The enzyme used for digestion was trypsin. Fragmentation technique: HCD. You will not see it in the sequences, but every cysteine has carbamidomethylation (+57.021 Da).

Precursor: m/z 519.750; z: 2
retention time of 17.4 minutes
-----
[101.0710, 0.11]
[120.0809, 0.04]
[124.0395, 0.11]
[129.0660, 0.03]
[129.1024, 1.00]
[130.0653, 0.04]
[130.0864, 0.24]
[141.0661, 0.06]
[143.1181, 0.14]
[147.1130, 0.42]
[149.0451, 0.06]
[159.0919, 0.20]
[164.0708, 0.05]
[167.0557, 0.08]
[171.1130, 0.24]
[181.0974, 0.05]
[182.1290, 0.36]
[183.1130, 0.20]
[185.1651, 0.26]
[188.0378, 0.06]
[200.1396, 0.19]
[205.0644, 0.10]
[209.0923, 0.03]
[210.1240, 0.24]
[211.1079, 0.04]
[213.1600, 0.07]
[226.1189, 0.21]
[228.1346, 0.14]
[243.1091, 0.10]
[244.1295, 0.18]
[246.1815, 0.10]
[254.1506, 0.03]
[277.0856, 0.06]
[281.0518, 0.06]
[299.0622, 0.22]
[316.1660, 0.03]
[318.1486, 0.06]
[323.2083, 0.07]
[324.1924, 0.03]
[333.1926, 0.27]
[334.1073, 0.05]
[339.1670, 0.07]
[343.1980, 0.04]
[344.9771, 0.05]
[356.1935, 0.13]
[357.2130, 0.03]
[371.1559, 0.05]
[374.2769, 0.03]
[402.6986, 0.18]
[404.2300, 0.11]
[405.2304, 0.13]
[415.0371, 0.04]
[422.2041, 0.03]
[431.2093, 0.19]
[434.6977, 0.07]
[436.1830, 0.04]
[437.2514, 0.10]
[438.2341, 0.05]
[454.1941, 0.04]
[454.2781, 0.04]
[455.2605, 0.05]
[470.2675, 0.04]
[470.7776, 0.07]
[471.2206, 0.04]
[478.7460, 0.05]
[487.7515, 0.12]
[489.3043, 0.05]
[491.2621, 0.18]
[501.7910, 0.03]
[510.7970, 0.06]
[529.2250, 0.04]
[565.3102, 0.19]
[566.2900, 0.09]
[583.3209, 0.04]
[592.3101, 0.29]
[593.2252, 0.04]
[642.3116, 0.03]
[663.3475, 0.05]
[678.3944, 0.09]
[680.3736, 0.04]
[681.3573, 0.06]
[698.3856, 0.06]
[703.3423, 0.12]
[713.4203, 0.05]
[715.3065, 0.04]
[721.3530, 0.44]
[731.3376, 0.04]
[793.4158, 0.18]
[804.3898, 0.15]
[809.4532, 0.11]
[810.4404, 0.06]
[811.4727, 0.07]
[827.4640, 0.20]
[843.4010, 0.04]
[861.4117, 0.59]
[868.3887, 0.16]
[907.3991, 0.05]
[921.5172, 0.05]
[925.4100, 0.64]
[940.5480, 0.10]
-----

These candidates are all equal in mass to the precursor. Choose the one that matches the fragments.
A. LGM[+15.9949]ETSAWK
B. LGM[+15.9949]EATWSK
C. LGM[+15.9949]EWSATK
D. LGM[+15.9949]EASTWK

The answer is A, LGM[+15.9949]ETSAWK. Counting the matched b and y ions gives 11 for A, 8 for B, 8 for C and 9 for D.

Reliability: 99%
Matched peaks: y1-18 = 129.10; y1-17 = 130.09; a2 = 143.12; y1 = 147.11; imm W = 159.09; b2 = 171.11; b3-64 = 254.15; y2-17 = 316.17; b3 = 318.15; y2 = 333.19; int(GM[+15.9949]E) = 334.11; y7-64^2 = 402.70; y3 = 404.23; y7^2 = 434.70; p-64^2 = 487.75; y4 = 491.26; y5 = 592.31; b7-64 = 642.31; y6-18 = 703.34; y6 = 721.35; y7-64 = 804.39; y8-64 = 861.41; y7 = 868.39; y8-18 = 907.40; y8 = 925.41